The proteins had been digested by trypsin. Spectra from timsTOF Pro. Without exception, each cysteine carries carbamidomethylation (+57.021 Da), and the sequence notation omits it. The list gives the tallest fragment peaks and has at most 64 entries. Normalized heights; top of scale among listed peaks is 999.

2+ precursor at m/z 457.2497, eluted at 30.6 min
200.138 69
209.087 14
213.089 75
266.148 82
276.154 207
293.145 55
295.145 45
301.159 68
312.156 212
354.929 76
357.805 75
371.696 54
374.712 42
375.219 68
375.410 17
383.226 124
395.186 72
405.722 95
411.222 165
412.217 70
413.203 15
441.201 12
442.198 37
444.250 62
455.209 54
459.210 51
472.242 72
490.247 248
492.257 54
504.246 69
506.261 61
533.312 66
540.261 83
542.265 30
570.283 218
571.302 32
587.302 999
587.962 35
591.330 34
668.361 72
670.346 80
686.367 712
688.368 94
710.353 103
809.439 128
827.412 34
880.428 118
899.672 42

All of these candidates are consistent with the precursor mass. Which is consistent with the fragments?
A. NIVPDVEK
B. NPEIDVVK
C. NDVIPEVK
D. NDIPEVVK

NIVPDVEK, choice A. How many b and y ions match? 5 for A, 0 for B, 1 for C and 0 for D.

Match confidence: secure
What each peak is: a2 (200.138) | y2 (276.154) | int. VPD (312.156) | y3 (375.219) | int. VPDV (411.222) | y4-H2O (472.242) | y4 (490.247) | y5 (587.302) | y6-H2O (668.361) | y6 (686.367)